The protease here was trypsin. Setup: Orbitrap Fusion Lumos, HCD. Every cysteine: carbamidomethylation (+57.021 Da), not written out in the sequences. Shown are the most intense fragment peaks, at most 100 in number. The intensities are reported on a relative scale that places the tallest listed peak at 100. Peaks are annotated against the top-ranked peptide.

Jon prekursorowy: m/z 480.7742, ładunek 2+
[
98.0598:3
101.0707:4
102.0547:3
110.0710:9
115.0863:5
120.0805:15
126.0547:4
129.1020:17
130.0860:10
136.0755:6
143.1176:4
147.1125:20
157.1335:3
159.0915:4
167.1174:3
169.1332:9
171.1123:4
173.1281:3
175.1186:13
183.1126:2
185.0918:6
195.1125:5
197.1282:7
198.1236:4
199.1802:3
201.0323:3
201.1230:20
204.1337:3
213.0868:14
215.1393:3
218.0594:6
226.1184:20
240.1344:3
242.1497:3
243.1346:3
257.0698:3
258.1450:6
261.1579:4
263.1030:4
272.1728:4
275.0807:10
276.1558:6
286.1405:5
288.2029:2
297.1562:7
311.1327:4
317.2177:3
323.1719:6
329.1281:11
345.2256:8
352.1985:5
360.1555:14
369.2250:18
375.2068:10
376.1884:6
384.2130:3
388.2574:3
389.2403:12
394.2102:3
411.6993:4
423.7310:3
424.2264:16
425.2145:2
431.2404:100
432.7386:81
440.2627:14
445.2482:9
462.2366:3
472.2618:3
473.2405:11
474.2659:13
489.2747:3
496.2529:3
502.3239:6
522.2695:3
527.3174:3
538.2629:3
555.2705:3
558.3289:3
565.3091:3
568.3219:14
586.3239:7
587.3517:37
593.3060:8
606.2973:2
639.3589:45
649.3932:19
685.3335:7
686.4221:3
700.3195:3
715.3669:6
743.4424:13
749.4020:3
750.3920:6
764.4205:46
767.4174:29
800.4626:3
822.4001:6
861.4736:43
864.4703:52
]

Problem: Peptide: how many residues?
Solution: The peptide has 8 residues.

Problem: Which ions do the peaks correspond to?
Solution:
147.11: y1
276.16: y2
389.24: y3
502.32: y4
649.39: y5
764.42: y6
861.47: y7
431.24: y7²⁺
197.13: b2
129.10: y1-H2O
130.09: y1-NH3
258.15: y2-H2O
169.13: a2
472.26: precursor-NH3²⁺
360.16: PDF internal
376.19: DFI internal
473.24: PDFI internal
489.27: DFIL internal
586.32: PDFIL internal
715.37: PDFILE internal
102.05: immonium E
120.08: immonium F

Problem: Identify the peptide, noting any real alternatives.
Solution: VPDFILEK
Confidence: almost certain, 99%

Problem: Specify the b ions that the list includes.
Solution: b2.